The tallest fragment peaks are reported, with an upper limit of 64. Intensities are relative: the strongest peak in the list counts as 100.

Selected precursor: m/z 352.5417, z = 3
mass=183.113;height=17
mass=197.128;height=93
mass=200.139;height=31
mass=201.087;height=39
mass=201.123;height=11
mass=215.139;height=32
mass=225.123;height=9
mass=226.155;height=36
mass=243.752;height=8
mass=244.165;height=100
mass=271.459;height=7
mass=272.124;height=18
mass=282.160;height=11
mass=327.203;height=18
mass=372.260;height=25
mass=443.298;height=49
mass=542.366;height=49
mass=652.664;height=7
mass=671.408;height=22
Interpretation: ELAAEVAKPK, very strong, 99%
Modified residues: none; Molecular formula: C47H82N12O15; Intensity explained: 73%; Order taken from the database: E1-A4, P9-K10
Labelled peaks:
int AK	200.14
int AE	201.09
a2	215.14
b2-H2O	225.12
y2-H2O	226.16
y2	244.17
int AAE	272.12
y6-H2O^2+	327.20
y3	372.26
y4	443.30
y5	542.37
y6	671.41

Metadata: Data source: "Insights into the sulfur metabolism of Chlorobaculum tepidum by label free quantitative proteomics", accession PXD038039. In terms of species, the sample is from Chlorobaculum tepidum TLS. Sample conditions: material: extracellular sulfur globules; time: 20 hours post incubation. Enzyme used for proteolysis: trypsin. Fragmentation: HCD.